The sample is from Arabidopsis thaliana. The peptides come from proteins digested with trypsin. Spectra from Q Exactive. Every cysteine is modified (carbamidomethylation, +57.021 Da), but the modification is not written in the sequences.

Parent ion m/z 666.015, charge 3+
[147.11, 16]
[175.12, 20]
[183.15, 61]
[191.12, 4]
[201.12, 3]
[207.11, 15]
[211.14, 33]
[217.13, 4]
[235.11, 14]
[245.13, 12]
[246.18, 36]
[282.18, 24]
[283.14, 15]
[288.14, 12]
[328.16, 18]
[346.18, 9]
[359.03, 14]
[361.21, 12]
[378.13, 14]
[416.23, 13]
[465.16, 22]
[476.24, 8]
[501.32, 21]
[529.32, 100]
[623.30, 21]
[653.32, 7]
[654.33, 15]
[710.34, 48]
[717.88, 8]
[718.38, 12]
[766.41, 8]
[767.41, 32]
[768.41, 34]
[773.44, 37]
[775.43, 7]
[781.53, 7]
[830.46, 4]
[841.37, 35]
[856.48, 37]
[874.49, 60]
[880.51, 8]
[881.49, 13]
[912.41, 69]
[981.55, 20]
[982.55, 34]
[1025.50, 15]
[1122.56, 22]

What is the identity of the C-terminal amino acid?
K (lysine).

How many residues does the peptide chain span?
18 residues long.

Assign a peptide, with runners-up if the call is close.
KGMVLPFTPLAMSFDDVK, secure, 99%

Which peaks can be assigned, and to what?
147.11: y1; 246.18: y2; 361.21: y3; 476.24: y4; 623.30: y5; 710.34: y6; 841.37: y7; 912.41: y8; 1025.50: y9; 1122.56: y10; 416.23: b4; 529.32: b5; 773.44: b7; 874.49: b8; 856.48: b8-18; 501.32: a5; 183.15: int LP-28; 207.11: int SF-28; 211.14: int LP; 217.13: int PF-28; 235.11: int SF; 245.13: int PF; 282.18: int PLA; 288.14: int GMV; 328.16: int PFT-18; 346.18: int PFT; 378.13: int FDD; 465.16: int SFDD

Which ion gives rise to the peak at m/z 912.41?
That's y8 at m/z 912.41, in other words the last 8 residues (AMSFDDVK), charge 1+.

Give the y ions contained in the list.
y1, y2, y3, y4, y5, y6, y7, y8, y9 and y10.

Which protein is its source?
ABC transporter G family member 35 (ABCG35, Q7PC86), residues 829 to 846 (not unique: other genes encoding it, 6).

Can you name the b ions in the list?
b4, b5, b7 and b8.